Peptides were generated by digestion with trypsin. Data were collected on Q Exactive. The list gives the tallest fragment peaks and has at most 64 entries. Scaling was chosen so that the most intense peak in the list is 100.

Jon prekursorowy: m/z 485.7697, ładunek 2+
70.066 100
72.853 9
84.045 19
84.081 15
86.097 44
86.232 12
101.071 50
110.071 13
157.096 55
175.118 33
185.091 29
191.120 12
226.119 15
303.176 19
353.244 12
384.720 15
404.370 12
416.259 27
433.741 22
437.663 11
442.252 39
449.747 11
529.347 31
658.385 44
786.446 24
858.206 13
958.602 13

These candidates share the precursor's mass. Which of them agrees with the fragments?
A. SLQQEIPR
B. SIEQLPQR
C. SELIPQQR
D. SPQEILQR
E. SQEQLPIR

Answer: D

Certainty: 0.99
Peak annotations: [(70.066, "imm P"), (84.045, "imm E-18"), (86.097, "imm L/I"), (101.071, "imm Q"), (157.096, "a2"), (175.118, "y1"), (185.091, "b2"), (226.119, "int. PQ"), (303.176, "y2"), (384.720, "y6-18(2+)"), (416.259, "y3"), (433.741, "y7-17(2+)"), (442.252, "y7(2+)"), (529.347, "y4"), (658.385, "y5"), (786.446, "y6")]